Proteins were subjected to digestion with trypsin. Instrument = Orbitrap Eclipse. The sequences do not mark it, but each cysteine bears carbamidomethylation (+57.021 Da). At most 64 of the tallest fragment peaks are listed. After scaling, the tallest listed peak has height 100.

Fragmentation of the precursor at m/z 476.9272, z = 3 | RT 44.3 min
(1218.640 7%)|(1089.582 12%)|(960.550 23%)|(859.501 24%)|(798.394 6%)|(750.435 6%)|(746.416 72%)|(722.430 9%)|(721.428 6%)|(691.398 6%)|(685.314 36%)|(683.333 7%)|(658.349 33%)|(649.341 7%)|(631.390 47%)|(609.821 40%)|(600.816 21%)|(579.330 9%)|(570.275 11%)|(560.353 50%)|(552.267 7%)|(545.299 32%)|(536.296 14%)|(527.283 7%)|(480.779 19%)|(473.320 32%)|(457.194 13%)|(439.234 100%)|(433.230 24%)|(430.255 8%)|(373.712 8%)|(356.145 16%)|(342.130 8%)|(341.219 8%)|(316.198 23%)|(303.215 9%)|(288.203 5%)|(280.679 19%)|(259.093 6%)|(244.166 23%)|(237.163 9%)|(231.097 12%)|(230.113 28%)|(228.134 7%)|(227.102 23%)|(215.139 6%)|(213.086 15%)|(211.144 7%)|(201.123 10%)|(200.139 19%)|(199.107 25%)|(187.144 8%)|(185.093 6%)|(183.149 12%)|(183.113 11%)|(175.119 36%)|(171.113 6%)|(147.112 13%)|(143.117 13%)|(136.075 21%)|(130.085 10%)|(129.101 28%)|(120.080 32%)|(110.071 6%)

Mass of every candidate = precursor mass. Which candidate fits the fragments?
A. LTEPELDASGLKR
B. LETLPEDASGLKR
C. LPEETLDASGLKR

C, i.e. LPEETLDASGLKR. Matched fragment ions of the b and y series: 16 for A, 12 for B and 22 for C.

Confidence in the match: very strong, 99%
Fragment ions:
175.119	y1 +R
303.215	y2 +K
473.320	y4 +GL
237.163	y4++
560.353	y5 +S
280.679	y5++
631.390	y6 +A
316.198	y6++
746.416	y7 +D
373.712	y7++
859.501	y8 +L
430.255	y8++
960.550	y9 +T
480.779	y9++
1089.582	y10 +E
545.299	y10++
1218.640	y11 +E
609.821	y11++
658.349	y12++ +P
439.234	y12+++
211.144	b2 +LP
570.275	b5 +EET
798.394	b7 +LD
200.139	y3-NH3++
536.296	y10-H2O++
600.816	y11-H2O++
649.341	y12-H2O++
552.267	b5-H2O
183.149	a2
143.117	internal GL-CO
171.113	internal GL
187.144	internal TL-CO
199.107	internal PE-CO
213.086	internal ET-H2O
215.139	internal TL
227.102	internal PE
231.097	internal ET
259.093	internal EE
356.145	internal PEE
457.194	internal PEET